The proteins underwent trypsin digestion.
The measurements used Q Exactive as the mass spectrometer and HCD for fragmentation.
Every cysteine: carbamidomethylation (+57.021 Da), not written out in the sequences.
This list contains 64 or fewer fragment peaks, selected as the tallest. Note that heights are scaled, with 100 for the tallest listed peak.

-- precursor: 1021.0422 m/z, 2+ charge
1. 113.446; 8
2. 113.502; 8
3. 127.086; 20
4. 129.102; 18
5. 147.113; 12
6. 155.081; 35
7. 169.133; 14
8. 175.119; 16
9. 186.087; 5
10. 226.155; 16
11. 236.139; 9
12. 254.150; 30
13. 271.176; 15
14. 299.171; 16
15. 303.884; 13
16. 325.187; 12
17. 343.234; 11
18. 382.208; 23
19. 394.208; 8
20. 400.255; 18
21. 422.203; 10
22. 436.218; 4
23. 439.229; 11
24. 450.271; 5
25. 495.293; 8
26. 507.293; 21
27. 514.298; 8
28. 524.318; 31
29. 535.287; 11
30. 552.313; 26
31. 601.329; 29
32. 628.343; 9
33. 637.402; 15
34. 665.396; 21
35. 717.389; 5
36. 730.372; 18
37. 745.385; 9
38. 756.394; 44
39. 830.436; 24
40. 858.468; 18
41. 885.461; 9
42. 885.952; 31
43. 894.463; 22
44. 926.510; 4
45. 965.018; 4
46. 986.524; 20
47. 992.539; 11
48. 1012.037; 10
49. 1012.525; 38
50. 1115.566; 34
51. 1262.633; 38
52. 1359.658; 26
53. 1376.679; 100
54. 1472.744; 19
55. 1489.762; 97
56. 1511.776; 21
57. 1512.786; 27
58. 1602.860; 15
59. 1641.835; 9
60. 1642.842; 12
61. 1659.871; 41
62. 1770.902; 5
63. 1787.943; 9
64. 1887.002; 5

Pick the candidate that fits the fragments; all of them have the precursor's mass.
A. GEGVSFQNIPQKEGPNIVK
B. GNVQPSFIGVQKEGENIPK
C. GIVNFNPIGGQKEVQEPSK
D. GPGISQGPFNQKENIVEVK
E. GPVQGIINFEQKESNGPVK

E.

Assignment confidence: very high, 99%
Interpreted peaks: y1+ at 147.113; y3+ at 343.234; y4+ at 400.255; y5+ at 514.298; y6+ at 601.329; y7+ at 730.372; y8+ at 858.468; y9+ at 986.524; y10+ at 1115.566; y11+ at 1262.633; y12+ at 1376.679; y13+ at 1489.762; y13++ at 745.385; y14+ at 1602.860; y15+ at 1659.871; y15++ at 830.436; y16++ at 894.463; y17+ at 1887.002; b2+ at 155.081; b3+ at 254.150; b4+ at 382.208; b5+ at 439.229; b6+ at 552.313; b7+ at 665.396; b9+ at 926.510; b15+ at 1641.835; y1-H2O+ at 129.102; y12-NH3+ at 1359.658; y13-NH3+ at 1472.744; y15-NH3+ at 1642.842; y16-NH3+ at 1770.902; y16-H2O++ at 885.461; y16-NH3++ at 885.952; b3-H2O+ at 236.139; b5-NH3+ at 422.203; b6-NH3+ at 535.287; a2+ at 127.086; a3+ at 226.155; a6+ at 524.318; a7+ at 637.402; parent-H2O++ at 1012.037; parent-NH3++ at 1012.525; internal-QG at 186.087; internal-QGI at 299.171; internal-PVQ at 325.187; internal-PVQGI at 495.293